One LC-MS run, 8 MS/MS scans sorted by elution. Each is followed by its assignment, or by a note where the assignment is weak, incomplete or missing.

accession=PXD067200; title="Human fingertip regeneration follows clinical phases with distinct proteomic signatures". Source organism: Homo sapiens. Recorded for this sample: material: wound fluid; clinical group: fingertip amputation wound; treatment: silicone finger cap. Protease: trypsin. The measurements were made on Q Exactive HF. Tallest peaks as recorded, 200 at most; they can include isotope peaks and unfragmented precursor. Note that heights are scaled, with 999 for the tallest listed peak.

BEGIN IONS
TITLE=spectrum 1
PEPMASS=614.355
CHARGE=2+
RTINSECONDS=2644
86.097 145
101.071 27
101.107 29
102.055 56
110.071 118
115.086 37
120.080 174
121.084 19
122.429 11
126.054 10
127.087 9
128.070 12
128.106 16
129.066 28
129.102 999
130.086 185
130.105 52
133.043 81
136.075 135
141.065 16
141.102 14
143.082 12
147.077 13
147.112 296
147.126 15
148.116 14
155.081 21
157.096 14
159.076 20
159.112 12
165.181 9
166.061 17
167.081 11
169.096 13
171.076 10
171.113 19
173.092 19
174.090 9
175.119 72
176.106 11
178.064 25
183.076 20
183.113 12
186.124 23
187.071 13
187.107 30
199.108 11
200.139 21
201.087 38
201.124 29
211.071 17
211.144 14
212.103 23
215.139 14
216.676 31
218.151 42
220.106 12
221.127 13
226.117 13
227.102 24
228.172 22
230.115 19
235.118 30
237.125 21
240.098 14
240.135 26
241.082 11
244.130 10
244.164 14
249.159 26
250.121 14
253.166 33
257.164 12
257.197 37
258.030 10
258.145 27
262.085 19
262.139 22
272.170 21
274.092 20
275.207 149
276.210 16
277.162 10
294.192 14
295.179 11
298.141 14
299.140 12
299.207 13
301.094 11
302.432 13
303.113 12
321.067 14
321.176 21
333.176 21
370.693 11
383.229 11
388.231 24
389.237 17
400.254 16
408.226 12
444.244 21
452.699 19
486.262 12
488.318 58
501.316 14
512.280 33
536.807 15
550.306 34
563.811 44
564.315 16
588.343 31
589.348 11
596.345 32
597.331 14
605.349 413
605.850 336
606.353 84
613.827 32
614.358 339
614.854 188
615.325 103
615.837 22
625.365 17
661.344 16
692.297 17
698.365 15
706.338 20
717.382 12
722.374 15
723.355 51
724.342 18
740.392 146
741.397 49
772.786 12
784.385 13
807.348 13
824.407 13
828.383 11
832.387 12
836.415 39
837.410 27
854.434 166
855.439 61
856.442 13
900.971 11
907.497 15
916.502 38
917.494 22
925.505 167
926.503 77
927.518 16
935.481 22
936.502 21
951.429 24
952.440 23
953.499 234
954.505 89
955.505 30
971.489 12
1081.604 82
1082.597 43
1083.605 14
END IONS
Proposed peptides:
- (ac)-LRAEIDNVKK (confidence 85%)
Chemical formula: C53H94N16O17
Monoisotopic mass: 1226.6983 Da
Matched peaks: 86.097 is imm(L/I), 101.107 is imm(K), 102.055 is imm(E), 128.106 is a1, 129.102 is y1-18, 130.086 is y1-17, 130.105 is y1-18 M+1, 147.112 is y1, 148.116 is y1 M+1, 257.197 is y2-18, 275.207 is y2, 276.210 is y2 M+1, 294.192 is b2-18, 295.179 is b2-17, 488.318 is y4, 512.280 is b4, 536.807 is y9^2, 605.349 is precursor-18^2, 605.850 is precursor-18^2 M+1, 606.353 is precursor-18^2 M+2, 614.358 is precursor^2, 614.854 is precursor^2 M+1, 625.365 is b5, 740.392 is b6, 741.397 is b6 M+1, 836.415 is b7-18, 854.434 is b7, 855.439 is b7 M+1, 856.442 is b7 M+2, 916.502 is y8, 925.505 is a8, 926.503 is a8 M+1, 953.499 is b8, 954.505 is b8 M+1, 955.505 is b8 M+2, 1081.604 is b9

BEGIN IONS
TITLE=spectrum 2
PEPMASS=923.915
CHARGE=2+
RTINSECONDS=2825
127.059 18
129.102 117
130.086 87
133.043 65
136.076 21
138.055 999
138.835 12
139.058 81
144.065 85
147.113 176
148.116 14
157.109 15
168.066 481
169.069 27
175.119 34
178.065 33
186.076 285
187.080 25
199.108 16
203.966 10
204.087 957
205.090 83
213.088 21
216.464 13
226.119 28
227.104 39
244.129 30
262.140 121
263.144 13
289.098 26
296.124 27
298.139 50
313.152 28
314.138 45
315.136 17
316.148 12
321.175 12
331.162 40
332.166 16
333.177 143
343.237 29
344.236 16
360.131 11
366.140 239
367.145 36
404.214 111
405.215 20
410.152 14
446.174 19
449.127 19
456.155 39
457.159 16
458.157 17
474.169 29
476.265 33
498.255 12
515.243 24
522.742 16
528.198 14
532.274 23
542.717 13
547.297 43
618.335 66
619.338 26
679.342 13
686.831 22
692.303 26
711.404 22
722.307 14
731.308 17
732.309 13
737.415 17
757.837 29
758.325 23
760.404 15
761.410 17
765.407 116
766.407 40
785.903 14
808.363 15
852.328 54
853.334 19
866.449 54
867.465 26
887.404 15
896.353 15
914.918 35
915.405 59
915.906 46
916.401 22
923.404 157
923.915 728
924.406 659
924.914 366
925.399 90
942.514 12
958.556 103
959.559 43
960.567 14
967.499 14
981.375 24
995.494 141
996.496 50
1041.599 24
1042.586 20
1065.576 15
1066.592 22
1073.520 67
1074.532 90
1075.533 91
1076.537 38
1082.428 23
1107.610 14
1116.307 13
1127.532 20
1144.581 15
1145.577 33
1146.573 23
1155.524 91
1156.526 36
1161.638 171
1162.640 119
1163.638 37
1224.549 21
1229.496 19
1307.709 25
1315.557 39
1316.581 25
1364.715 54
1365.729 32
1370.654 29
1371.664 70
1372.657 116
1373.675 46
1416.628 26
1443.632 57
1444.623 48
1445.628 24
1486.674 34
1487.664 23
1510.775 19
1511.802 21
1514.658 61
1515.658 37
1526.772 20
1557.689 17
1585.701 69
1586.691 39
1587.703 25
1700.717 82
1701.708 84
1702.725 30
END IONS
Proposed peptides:
- RYK(fo)AAFTEC(cam)C(cam)QAADK (confidence 90%)
Chemical formula: C77H119N23O26S2
Monoisotopic mass: 1845.8138 Da
Matched peaks: 129.102 is y1-18, 130.086 is y1-17, 133.043 is imm(C(cam)), 136.076 is imm(Y), 147.113 is y1, 148.116 is y1 M+1, 244.129 is y2-18, 262.140 is y2, 263.144 is y2 M+1, 316.148 is y3-17, 333.177 is y3, 360.131 is internal-C(cam)QA, 404.214 is y4, 405.215 is y4 M+1, 449.127 is internal-C(cam)C(cam)Q, 476.265 is b3, 498.255 is b8^2, 515.243 is y5-17, 532.274 is y5, 547.297 is b4, 618.335 is b5, 619.338 is b5 M+1, 692.303 is y6, 722.307 is b11^2, 737.415 is a6, 757.837 is b12^2, 765.407 is b6, 766.407 is b6 M+1, 852.328 is y7, 853.334 is y7 M+1, 866.449 is b7, 914.918 is precursor-18^2, 915.405 is precursor-17^2, 915.906 is precursor-17^2 M+1, 916.401 is precursor-17^2 M+2, 923.915 is precursor^2, 967.499 is a8, 981.375 is y8, 995.494 is b8, 996.496 is b8 M+1, 1082.428 is y9, 1127.532 is a9, 1155.524 is b9, 1156.526 is b9 M+1, 1229.496 is y10, 1315.557 is b10, 1443.632 is b11, 1444.623 is b11 M+1, 1445.628 is b11 M+2, 1514.658 is b12, 1515.658 is b12 M+1, 1557.689 is a13, 1585.701 is b13, 1586.691 is b13 M+1, 1587.703 is b13 M+2, 1700.717 is b14, 1701.708 is b14 M+1, 1702.725 is b14 M+2

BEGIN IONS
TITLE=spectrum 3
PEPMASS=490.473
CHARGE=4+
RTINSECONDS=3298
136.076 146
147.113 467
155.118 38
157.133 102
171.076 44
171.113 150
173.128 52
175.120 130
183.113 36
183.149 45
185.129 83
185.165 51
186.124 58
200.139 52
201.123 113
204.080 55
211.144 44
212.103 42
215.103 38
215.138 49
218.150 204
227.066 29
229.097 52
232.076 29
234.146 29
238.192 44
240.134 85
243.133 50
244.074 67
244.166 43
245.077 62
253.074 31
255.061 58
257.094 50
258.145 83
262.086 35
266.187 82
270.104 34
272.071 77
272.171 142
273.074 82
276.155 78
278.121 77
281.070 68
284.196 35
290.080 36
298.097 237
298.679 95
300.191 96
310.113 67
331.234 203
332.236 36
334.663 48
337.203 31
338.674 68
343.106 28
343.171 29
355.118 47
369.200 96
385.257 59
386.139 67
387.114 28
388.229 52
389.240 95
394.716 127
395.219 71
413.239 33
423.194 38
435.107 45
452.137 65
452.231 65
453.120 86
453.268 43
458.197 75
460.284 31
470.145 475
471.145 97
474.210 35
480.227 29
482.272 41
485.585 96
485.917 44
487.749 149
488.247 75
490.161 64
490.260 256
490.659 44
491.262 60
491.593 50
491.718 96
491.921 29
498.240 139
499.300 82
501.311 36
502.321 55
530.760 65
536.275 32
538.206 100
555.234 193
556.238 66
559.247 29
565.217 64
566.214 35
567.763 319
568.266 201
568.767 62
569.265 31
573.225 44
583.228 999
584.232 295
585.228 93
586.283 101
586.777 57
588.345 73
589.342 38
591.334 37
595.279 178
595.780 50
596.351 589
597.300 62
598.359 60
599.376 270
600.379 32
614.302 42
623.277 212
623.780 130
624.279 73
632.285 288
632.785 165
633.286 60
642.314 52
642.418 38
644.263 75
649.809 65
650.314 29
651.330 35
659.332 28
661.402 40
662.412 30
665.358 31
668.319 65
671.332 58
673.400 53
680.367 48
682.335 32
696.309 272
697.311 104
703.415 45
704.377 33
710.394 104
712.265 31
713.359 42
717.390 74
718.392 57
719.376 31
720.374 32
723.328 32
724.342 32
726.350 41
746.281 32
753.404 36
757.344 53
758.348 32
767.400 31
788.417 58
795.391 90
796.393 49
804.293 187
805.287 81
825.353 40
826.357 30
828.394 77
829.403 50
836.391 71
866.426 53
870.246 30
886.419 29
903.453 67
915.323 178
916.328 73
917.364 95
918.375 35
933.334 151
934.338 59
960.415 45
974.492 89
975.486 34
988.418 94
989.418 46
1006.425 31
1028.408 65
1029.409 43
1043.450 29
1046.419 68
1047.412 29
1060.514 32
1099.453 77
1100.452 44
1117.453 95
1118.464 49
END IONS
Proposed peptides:
- C(cam)HGDLLEC(cam)ADDRADLAK (confidence 99%)
Chemical formula: C78H127N25O30S2
Monoisotopic mass: 1957.8622 Da
Matched peaks: 147.113 is y1, 200.139 is y2-18, 201.123 is y2-17, 218.150 is y2, 270.104 is a2, 298.097 is b2, 310.113 is internal-HGD, 331.234 is y3, 332.236 is y3 M+1, 337.203 is y6^2, 343.171 is internal-DRA, 355.118 is b3, 394.716 is y7^2, 395.219 is y7^2 M+1, 452.137 is b4-18, 452.231 is y8^2, 458.197 is internal-ADDR, 470.145 is b4, 471.145 is b4 M+1, 487.749 is y9^2, 488.247 is y9^2 M+1, 555.234 is a5, 556.238 is a5 M+1, 559.247 is y10-17^2, 565.217 is b5-18, 567.763 is y10^2, 568.266 is y10^2 M+1, 568.767 is y10^2 M+2, 569.265 is y10^2 M+3, 583.228 is b5, 584.232 is b5 M+1, 623.277 is y11-18^2, 623.780 is y11-18^2 M+1, 624.279 is y11-18^2 M+2, 632.285 is y11^2, 632.785 is y11^2 M+1, 633.286 is y11^2 M+2, 668.319 is a6, 673.400 is y6, 696.309 is b6, 697.311 is b6 M+1, 825.353 is b7, 826.357 is b7 M+1, 886.419 is y8-17, 903.453 is y8, 974.492 is y9, 975.486 is y9 M+1

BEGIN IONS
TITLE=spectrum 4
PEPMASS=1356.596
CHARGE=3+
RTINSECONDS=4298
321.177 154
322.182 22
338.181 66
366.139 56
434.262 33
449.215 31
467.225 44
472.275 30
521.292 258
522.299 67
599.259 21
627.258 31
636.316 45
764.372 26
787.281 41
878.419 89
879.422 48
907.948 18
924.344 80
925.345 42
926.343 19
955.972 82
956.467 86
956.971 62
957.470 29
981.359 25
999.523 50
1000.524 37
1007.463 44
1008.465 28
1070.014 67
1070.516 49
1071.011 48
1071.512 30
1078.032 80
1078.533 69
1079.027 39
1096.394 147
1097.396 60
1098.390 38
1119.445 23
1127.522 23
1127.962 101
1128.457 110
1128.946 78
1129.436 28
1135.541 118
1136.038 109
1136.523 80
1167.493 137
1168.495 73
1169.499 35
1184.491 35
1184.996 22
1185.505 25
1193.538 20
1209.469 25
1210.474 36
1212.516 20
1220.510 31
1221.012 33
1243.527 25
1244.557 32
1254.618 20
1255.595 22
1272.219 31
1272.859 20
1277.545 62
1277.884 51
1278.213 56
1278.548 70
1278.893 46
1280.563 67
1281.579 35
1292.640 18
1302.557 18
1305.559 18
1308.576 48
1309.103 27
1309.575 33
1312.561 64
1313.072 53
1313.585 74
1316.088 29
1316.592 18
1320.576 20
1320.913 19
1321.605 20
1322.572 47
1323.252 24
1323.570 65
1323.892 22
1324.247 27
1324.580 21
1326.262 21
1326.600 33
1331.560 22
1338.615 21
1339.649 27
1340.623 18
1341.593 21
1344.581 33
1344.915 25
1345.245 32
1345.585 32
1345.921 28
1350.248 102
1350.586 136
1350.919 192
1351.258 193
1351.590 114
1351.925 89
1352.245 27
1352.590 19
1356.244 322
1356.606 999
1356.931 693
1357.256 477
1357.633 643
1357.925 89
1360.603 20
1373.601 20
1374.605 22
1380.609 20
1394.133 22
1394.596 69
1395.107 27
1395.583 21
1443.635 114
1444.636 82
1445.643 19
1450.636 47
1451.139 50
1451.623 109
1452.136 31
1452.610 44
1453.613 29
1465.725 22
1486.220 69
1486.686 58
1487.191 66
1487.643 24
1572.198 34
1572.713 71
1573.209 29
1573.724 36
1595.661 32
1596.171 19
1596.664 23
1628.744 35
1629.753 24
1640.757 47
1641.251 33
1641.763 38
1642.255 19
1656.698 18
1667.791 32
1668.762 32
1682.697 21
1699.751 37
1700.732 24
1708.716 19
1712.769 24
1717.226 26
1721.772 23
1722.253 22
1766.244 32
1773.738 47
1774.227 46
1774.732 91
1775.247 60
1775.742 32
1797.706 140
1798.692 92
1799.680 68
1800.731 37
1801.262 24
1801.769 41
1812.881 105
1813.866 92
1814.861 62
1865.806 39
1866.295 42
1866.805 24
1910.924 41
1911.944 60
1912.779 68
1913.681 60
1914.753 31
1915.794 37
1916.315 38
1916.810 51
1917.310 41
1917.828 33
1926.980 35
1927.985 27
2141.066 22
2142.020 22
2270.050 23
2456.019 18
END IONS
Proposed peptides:
- VHTEC(cam)C(cam)HGDLLEC(cam)ADDRADLAK(cm)YIC(cam)ENQDSISSK (confidence 40%)
Matched peaks: 321.177 is y3, 322.182 is y3 M+1, 338.181 is b3, 434.262 is y4, 449.215 is b4-18, 467.225 is b4, 521.292 is y5, 522.299 is y5 M+1, 599.259 is a5, 627.258 is b5, 636.316 is y6, 764.372 is y7, 787.281 is b6, 878.419 is y8, 879.422 is y8 M+1, 924.344 is b7, 925.345 is b7 M+1, 926.343 is b7 M+2, 981.359 is b8, 1007.463 is y9, 1008.465 is y9 M+1, 1070.014 is y18-17^2, 1070.516 is y18-17^2 M+1, 1071.011 is y18-17^2 M+2, 1071.512 is y18-17^2 M+3, 1096.394 is b9, 1097.396 is b9 M+1, 1098.390 is b9 M+2, 1119.445 is b19-17^2, 1127.522 is y19-17^2, 1127.962 is b19^2, 1128.457 is b19^2 M+1, 1167.493 is y10, 1168.495 is y10 M+1, 1169.499 is y10 M+2, 1184.491 is b20^2, 1184.996 is b20^2 M+1, 1185.505 is b20^2 M+2, 1193.538 is y20^2, 1209.469 is b10, 1210.474 is b10 M+1, 1277.884 is y32^3, 1278.213 is y32^3 M+1, 1278.548 is y32^3 M+2, 1278.893 is y32^3 M+3, 1280.563 is y11, 1309.103 is y22^2, 1322.572 is b11, 1323.570 is y33^3, 1373.601 is y23^2, 1394.596 is b23^2, 1395.107 is b23^2 M+1, 1443.635 is y12, 1444.636 is y12 M+1, 1445.643 is y12 M+2, 1451.623 is b12, 1486.686 is y25^2, 1487.191 is y25^2 M+1, 1572.713 is y27^2, 1573.209 is y27^2 M+1, 1573.724 is y27^2 M+2, 1595.661 is b26^2, 1596.171 is b26^2 M+1, 1596.664 is b26^2 M+2, 1682.697 is b14, 1712.769 is y29-17^2, 1797.706 is b15, 1801.262 is y30^2, 1801.769 is y30^2 M+1, 1865.806 is y31^2, 1866.295 is y31^2 M+1, 1866.805 is y31^2 M+2

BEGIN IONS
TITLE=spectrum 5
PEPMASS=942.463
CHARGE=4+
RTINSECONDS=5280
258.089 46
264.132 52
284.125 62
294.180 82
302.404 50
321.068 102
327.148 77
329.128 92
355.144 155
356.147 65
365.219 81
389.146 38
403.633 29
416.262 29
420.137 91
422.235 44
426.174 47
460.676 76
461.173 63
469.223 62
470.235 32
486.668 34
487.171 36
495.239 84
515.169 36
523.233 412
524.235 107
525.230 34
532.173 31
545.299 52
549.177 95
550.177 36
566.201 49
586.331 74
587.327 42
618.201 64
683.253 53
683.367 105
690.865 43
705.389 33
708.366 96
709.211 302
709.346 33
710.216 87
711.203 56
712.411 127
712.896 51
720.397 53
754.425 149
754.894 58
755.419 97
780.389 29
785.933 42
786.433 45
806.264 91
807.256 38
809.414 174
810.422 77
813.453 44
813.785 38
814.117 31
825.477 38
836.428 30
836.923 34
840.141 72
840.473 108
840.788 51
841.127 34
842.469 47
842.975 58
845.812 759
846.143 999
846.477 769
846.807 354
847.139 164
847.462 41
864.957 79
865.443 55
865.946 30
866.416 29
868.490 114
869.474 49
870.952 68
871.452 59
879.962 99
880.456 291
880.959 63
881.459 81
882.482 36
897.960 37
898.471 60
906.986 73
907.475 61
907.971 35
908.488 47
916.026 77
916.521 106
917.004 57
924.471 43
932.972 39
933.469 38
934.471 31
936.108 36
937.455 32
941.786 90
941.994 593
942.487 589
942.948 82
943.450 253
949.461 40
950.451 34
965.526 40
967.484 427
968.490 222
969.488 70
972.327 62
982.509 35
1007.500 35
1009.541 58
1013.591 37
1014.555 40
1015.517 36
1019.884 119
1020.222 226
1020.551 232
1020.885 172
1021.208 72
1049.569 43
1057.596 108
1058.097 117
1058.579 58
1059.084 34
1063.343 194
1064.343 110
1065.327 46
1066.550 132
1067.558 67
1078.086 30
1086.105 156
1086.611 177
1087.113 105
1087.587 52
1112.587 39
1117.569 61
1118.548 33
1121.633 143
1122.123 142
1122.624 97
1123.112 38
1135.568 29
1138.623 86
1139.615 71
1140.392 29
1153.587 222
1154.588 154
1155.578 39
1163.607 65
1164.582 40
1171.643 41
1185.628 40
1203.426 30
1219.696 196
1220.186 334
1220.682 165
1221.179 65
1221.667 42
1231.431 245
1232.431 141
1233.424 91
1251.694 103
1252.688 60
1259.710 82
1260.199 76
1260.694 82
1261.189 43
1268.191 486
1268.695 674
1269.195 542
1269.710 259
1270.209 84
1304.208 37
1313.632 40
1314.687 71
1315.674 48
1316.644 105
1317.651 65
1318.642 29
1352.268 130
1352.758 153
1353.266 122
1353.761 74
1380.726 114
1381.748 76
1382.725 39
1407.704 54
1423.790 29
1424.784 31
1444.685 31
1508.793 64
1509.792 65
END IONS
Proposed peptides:
- C(cam)C(cam)VEC(cam)PPC(cam)PAPPVAGPSVFLFPPK(ac)PKDTLMISR (confidence 20%)
- C(cam)C(cam)VEC(cam)PPC(cam)PAPPVAGPSVFLFPPKPK(ac)DTLMISR (confidence 15%)
Matched peaks (first sequence): 321.068 is b2, 420.137 is b3, 549.177 is b4, 550.177 is b4 M+1, 709.211 is b5, 710.216 is b5 M+1, 712.896 is y12^2, 720.397 is y6, 786.433 is y13^2, 806.264 is b6, 842.975 is y14^2, 916.521 is y15^2, 1009.541 is y17^2, 1049.569 is y18-17^2, 1063.343 is b8, 1064.343 is b8 M+1, 1078.086 is y19-17^2, 1171.643 is y21^2, 1220.186 is y22^2, 1220.682 is y22^2 M+1, 1221.179 is y22^2 M+2, 1231.431 is b10, 1232.431 is b10 M+1, 1233.424 is b10 M+2, 1259.710 is y23-18^2, 1304.208 is y24^2, 1424.784 is y12

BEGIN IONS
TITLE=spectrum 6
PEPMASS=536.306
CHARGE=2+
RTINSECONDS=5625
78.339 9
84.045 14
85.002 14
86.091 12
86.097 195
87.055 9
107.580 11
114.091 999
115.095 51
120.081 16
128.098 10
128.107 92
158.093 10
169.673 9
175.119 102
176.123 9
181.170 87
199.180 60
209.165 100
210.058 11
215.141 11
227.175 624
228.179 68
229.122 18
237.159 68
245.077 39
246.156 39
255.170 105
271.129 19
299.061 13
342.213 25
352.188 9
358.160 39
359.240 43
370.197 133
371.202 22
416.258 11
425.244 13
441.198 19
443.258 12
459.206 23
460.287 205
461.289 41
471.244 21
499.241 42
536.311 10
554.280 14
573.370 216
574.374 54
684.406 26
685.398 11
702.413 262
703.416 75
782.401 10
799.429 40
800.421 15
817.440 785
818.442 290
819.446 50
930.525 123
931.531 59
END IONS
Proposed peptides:
- (ac)-VLDELTLAR (confidence 85%)
Chemical formula: C47H82N12O16
Monoisotopic mass: 1070.5972 Da
Matched peaks: 84.045 is imm(E-18), 86.097 is imm(L/I), 114.091 is a1, 115.095 is a1 M+1, 158.093 is y1-17, 175.119 is y1, 176.123 is y1 M+1, 227.175 is a2, 228.179 is a2 M+1, 237.159 is b2-18, 245.077 is internal-DE, 246.156 is y2, 255.170 is b2, 342.213 is y3-17, 352.188 is b3-18, 358.160 is internal-LDE, 359.240 is y3, 370.197 is b3, 371.202 is b3 M+1, 443.258 is y4-17, 459.206 is internal-DELT, 460.287 is y4, 461.289 is y4 M+1, 471.244 is a4, 499.241 is b4, 573.370 is y5, 574.374 is y5 M+1, 684.406 is y6-18, 702.413 is y6, 703.416 is y6 M+1, 799.429 is y7-18, 800.421 is y7-17, 817.440 is y7, 818.442 is y7 M+1, 819.446 is y7 M+2, 930.525 is y8, 931.531 is y8 M+1

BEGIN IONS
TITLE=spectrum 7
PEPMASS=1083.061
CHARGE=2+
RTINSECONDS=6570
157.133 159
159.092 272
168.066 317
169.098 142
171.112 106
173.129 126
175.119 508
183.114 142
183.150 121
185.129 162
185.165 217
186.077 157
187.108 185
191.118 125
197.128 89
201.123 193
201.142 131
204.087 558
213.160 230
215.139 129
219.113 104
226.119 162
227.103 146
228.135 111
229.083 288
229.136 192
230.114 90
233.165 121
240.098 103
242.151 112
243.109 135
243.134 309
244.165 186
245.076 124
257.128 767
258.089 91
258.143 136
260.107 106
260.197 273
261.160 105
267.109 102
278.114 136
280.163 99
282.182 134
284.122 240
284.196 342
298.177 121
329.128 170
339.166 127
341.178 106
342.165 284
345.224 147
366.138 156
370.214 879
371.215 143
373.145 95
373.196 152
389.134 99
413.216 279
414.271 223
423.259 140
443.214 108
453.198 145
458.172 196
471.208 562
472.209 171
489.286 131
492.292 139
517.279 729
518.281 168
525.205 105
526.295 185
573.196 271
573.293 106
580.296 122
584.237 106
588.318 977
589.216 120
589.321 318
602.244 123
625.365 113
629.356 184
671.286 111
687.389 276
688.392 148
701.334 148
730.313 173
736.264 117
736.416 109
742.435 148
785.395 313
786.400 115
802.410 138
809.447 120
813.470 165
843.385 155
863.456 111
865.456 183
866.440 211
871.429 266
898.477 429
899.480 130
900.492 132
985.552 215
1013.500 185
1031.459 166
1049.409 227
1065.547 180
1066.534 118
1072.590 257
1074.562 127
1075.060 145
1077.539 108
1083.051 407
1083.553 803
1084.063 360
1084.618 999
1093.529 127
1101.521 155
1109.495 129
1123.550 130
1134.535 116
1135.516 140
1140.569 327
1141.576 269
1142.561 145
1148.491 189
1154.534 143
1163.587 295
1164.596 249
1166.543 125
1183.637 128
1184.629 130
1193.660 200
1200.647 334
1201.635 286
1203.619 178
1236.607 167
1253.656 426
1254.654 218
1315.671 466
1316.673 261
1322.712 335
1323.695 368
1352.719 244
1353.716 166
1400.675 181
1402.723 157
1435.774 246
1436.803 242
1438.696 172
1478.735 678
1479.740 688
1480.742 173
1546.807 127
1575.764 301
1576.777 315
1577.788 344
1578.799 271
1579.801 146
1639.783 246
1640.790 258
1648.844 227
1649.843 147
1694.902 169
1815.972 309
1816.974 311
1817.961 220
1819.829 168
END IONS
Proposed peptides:
- (ac)-ADLEMQIESLKEELAYLK (confidence 40%)
Matched peaks: 229.083 is b2, 260.197 is y2, 342.165 is b3, 423.259 is y3, 443.214 is a4, 453.198 is b4-18, 471.208 is b4, 472.209 is b4 M+1, 584.237 is b5-18, 602.244 is b5, 730.313 is b6, 736.416 is y6, 843.385 is b7, 865.456 is y7, 1074.562 is precursor-17^2, 1075.060 is precursor-17^2 M+1, 1083.051 is precursor^2, 1083.553 is precursor^2 M+1, 1084.063 is precursor^2 M+2, 1154.534 is b10-18, 1193.660 is y10, 1322.712 is y11, 1435.774 is y12, 1546.807 is y13-17, 1694.902 is y14

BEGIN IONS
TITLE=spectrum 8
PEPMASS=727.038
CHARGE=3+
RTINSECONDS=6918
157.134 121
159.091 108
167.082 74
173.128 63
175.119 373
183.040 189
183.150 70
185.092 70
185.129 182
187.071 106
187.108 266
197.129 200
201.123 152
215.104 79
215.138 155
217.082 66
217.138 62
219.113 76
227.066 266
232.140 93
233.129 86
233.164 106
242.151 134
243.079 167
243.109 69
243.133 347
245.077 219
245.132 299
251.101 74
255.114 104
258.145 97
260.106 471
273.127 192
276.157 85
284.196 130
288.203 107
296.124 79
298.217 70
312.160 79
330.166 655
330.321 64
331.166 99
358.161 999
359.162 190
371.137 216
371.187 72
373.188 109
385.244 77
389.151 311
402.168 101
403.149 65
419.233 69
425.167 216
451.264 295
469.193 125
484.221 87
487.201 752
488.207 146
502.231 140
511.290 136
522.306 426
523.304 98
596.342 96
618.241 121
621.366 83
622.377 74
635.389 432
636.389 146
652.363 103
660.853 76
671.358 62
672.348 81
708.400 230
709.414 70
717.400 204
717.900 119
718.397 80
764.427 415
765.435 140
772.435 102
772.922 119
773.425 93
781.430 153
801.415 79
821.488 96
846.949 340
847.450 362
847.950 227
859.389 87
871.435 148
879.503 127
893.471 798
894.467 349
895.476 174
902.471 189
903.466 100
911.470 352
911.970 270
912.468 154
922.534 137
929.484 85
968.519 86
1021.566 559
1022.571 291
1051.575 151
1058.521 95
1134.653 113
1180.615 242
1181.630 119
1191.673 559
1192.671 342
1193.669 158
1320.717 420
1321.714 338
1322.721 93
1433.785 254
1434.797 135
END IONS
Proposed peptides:
- (fo)-TDLEMQIEGLKEELAYLR (confidence 75%)
- T(fo)DLEMQIEGLKEELAYLR (confidence 15%)
Matched peaks (first sequence): 157.134 is internal-LA-28, 175.119 is y1, 185.129 is internal-LA, 187.071 is internal-EG, 215.138 is internal-LE-28, 217.082 is a2, 227.066 is b2-18, 242.151 is internal-QI, 243.133 is internal-LE, 245.077 is b2, 258.145 is internal-KE, 260.106 is internal-MQ, 288.203 is y2, 330.166 is a3, 358.161 is b3, 359.162 is b3 M+1, 371.137 is internal-EMQ-18, 373.188 is internal-MQI, 389.151 is internal-EMQ, 451.264 is y3, 469.193 is b4-18, 487.201 is b4, 488.207 is b4 M+1, 502.231 is internal-LEMQ, 511.290 is y8^2, 522.306 is y4, 596.342 is y10^2, 618.241 is b5, 635.389 is y5, 636.389 is y5 M+1, 660.853 is y11^2, 708.400 is y12-18^2, 717.400 is y12^2, 717.900 is y12^2 M+1, 718.397 is y12^2 M+2, 764.427 is y6, 765.435 is y6 M+1, 772.435 is y13-18^2, 772.922 is y13-17^2, 773.425 is y13-17^2 M+1, 781.430 is y13^2, 846.949 is y14^2, 847.450 is y14^2 M+1, 847.950 is y14^2 M+2, 859.389 is b7, 893.471 is y7, 894.467 is y7 M+1, 895.476 is y7 M+2, 902.471 is y15-18^2, 911.470 is y15^2, 911.970 is y15^2 M+1, 912.468 is y15^2 M+2, 1021.566 is y8, 1022.571 is y8 M+1, 1134.653 is y9, 1191.673 is y10, 1192.671 is y10 M+1, 1193.669 is y10 M+2, 1320.717 is y11, 1321.714 is y11 M+1, 1322.721 is y11 M+2, 1433.785 is y12, 1434.797 is y12 M+1